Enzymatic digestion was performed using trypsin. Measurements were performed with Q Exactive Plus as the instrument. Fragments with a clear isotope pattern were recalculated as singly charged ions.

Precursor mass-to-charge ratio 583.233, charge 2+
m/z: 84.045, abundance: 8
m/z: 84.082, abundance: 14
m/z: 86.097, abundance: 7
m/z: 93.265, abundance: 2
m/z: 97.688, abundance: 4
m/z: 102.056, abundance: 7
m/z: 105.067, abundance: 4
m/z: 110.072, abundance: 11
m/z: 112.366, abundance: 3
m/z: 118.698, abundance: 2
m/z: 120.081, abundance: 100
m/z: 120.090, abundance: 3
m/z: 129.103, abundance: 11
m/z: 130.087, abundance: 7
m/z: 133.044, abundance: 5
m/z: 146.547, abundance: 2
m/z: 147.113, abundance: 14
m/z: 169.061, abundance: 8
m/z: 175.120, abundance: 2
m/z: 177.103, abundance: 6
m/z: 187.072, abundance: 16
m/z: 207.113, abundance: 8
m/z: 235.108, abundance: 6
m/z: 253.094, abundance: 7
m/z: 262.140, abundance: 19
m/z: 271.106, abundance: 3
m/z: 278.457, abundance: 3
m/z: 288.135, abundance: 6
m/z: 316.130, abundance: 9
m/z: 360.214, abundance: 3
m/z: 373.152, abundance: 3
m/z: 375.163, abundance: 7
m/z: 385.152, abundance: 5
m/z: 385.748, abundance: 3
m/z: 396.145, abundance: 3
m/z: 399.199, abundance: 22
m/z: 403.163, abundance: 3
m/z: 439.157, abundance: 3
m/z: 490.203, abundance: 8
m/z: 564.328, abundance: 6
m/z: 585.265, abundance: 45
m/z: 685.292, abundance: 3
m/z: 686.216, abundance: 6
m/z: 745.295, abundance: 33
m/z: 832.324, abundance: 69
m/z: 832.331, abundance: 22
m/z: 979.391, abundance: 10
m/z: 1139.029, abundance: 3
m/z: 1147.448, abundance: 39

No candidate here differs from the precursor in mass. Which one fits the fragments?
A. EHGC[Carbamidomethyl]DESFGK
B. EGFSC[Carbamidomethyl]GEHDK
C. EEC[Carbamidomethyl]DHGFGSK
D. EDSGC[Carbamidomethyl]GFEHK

The answer is EGFSC[Carbamidomethyl]GEHDK, option B. Match counts for b and y ions: 1 for A, 10 for B, 1 for C and 1 for D.

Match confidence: 0.99
Labelled peaks: 147.113: y1; 262.140: y2; 399.199: y3; 585.265: y5; 745.295: y6; 373.152: y6^2; 832.324: y7; 979.391: y8; 490.203: y8^2; 187.072: b2; 129.103: y1-18; 130.087: y1-17; 169.061: b2-18; 316.130: b3-18; 403.163: b4-18; 102.056: a1; 207.113: FS-28 internal; 235.108: FS internal; 253.094: HD internal; 439.157: GEHD internal; 84.045: imm E-18; 84.082: imm K-17; 110.072: imm H; 120.081: imm F; 133.044: imm C(cam)